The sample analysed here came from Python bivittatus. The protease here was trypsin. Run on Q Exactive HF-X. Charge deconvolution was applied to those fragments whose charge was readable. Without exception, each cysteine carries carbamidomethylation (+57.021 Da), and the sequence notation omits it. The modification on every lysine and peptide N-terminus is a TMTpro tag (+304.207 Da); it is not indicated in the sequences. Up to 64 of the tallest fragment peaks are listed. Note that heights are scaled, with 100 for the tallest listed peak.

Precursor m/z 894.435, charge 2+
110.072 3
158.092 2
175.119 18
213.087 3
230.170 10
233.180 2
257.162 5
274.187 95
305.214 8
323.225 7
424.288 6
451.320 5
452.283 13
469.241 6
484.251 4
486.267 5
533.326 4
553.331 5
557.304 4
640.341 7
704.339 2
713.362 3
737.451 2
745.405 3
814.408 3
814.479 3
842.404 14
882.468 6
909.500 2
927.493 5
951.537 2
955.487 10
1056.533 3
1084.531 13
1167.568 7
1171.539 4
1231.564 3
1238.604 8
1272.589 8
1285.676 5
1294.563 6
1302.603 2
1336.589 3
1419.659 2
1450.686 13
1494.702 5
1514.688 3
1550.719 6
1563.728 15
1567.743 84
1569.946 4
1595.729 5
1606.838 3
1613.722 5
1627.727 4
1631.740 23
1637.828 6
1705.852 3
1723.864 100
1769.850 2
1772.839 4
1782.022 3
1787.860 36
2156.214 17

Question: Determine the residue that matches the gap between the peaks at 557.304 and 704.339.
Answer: The separation is 147.035, consistent with methionine (M) with oxidation at residue mass 147.035.

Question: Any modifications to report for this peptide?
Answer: Yes, the peptide has oxidation on M7.

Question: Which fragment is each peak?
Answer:
y(1) +R 175.119
y(2) +V 274.187
y(4) +PD 486.267
y(5) +A 557.304
y(6) +M[Oxidation] 704.339
y(11) 1336.589
b(1) +F 452.283
b(2) +T 553.331
b(3) +C 713.362
b(4) +E 842.404
b(5) +I 955.487
b(6) +E 1084.531
b(7) +M[Oxidation] 1231.564
b(8) +A 1302.603
b(10) +PD 1514.688
y(1)-NH3 158.092
y(2)-NH3 257.162
y(4)-NH3 469.241
y(6)-CH4SO 640.341
y(8)-CH4SO 882.468
y(10)-CH4SO 1171.539
y(11)-CH4SO 1272.589
b(7)-CH4SO 1167.568
b(8)-CH4SO 1238.604
b(10)-CH4SO 1450.686
b(11)-H2O 1595.729
a(1) 424.288
a(4) 814.408
a(5) 927.493
a(6) 1056.533
precursor 1787.860
whole tag 305.214

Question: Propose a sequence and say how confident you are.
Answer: FTCEIEM[Oxidation]APDVR, probability 0.99

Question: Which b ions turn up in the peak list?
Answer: b1, b2, b3, b4, b5, b6, b7, b8 and b10.